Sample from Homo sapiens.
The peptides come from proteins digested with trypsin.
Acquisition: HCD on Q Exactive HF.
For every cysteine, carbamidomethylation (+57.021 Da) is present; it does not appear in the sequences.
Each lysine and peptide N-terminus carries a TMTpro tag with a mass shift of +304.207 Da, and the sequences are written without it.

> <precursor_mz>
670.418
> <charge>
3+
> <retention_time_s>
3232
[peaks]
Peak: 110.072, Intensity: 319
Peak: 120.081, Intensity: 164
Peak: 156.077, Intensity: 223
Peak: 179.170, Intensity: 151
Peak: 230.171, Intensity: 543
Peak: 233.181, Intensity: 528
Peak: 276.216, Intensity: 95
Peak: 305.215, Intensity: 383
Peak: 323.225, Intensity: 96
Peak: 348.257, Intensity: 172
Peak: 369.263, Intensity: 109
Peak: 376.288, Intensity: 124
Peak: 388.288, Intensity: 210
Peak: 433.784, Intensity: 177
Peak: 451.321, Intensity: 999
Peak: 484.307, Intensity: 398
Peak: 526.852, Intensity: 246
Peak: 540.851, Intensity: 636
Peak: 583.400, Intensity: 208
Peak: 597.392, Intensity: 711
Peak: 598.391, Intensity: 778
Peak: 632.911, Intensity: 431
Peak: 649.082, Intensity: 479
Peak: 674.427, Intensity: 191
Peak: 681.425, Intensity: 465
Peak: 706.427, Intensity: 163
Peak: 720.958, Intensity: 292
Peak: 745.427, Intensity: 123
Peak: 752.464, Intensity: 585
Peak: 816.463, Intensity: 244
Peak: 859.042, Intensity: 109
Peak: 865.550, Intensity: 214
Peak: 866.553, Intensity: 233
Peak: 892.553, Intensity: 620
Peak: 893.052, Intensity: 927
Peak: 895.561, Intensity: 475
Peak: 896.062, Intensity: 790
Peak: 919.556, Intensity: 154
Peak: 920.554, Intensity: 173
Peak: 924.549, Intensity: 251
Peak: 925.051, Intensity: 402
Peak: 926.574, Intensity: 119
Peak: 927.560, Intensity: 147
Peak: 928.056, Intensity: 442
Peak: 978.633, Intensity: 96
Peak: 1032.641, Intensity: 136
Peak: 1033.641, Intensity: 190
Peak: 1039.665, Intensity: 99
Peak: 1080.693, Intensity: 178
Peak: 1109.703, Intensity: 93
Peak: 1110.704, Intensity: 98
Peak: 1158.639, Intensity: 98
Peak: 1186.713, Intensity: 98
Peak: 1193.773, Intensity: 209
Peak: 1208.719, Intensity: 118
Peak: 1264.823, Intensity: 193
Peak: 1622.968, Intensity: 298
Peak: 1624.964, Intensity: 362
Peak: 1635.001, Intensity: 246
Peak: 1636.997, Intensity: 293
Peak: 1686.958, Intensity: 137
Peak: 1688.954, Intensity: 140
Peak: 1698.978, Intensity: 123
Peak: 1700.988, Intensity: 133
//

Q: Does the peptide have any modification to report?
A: Yes. To be listed: oxidation on M7.

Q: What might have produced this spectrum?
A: KETLLAM[+15.9949]FK
Match probability: 0.99

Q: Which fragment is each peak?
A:
451.321,y1 +K
598.391,y2 +F
745.427,y3 +M[+15.9949]
816.463,y4 +A
369.263,b1++ +K
866.553,b2 +E
433.784,b2++
484.307,b3++ +T
1080.693,b4 +L
540.851,b4++
1193.773,b5 +L
597.392,b5++
1264.823,b6 +A
632.911,b6++
706.427,b7++ +M[+15.9949]
681.425,y3-CH4SO
752.464,y4-CH4SO
865.550,y5-CH4SO
978.633,y6-CH4SO
1208.719,y8-CH4SO
649.082,precursor-CH4SO+++
120.081,F immonium
305.215,cleaved tag

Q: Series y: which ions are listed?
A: y1, y2, y3 and y4.

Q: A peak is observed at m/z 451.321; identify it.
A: Ion y1 is the peak at m/z 451.321: the last residue (K), charge 1+.

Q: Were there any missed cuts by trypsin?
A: It contains 1, located after K1.